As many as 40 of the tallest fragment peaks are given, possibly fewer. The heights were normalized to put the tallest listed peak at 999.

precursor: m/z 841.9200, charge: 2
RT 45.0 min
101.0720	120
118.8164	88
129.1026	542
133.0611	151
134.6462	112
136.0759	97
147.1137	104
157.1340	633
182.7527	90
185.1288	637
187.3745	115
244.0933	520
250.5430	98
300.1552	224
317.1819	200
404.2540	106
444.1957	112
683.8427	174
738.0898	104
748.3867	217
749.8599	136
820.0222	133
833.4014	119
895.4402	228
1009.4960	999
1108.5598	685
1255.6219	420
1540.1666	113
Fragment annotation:
147.1137 → y(1) +K
404.2540 → y(3) +KE
748.3867 → y(6) +SEQ
895.4402 → y(7) +F
1009.4960 → y(8) +N
1108.5598 → y(9) +V
1255.6219 → y(10) +F
749.8599 → y(12)++ +DQ
185.1288 → b(2) +AL
300.1552 → b(3) +D
129.1026 → y(1)-H2O
683.8427 → y(11)-NH3++
157.1340 → a(2)
833.4014 → prec-NH3++
244.0933 → int(DQ)
101.0720 → imm Q
ID: ALDQFVNFSEQKEK (prob. 0.99)
Mods: none
Molecular formula: C75H115N19O25
Error: -3.4 ppm
Protein match: Structural maintenance of chromosomes protein 3 (SMC3, Q9UQE7)
Protein positions: 986-999
Species: Homo sapiens
Observed mass: 1681.825 Da
Order not fixed by the main ion series: A1-L2, S9-Q11, K12-E13

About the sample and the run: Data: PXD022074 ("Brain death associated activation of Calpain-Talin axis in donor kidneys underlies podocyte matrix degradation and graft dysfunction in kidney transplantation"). Species sampled: Homo sapiens. Cleavage enzyme: trypsin. Instrument for these spectra: Q Exactive HF.